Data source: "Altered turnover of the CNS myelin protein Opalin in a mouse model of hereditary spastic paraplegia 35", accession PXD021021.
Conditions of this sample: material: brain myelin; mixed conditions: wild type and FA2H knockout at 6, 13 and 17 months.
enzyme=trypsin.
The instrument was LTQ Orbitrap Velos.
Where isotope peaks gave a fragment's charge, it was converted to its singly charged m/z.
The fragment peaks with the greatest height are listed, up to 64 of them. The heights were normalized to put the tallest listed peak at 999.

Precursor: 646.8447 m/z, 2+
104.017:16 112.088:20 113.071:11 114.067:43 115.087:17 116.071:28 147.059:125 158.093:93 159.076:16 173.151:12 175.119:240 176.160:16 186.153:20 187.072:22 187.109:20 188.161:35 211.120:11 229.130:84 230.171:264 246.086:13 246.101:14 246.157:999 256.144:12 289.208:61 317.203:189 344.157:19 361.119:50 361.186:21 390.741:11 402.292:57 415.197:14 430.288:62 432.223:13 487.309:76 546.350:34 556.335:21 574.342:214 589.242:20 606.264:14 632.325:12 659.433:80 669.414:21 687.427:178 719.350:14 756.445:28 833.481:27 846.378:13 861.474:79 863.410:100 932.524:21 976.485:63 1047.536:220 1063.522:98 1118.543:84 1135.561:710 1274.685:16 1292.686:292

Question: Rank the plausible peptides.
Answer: [+229.1629]-SIGSLC[+71.0371]ADAR [0.99]

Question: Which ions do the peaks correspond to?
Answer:
ion	m/z
imm(R-NH3)	112.088
y1-NH3	158.093
AD-CO internal	159.076
y1	175.119
AD internal	187.072
y2-NH3	229.130
tag ion	230.171
y2	246.157
a1	289.208
b1	317.203
y3-NH3	344.157
C[+71.0371]AD internal	361.119
y3	361.186
a2	402.292
y4-NH3	415.197
b2	430.288
y4	432.223
b3	487.309
a4	546.350
b4-H2O	556.335
b4	574.342
y5-NH3	589.242
y5	606.264
a5	659.433
b5-H2O	669.414
b5	687.427
y6	719.350
a6	833.481
y8-NH3	846.378
b6	861.474
y8	863.410
y9	976.485
b8	1047.536
precursor	1292.686

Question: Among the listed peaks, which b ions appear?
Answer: b1, b2, b3, b4, b5, b6 and b8.

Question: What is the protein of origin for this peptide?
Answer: Myelin proteolipid protein (Plp1, P60202), residues 196 to 205.

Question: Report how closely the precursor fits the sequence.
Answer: With a calculated m/z of 646.8451, the error comes to -0.7 ppm.

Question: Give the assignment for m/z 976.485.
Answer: Ion y9 is the peak at m/z 976.485: the last 9 residues (IGSLCADAR), charge 1+.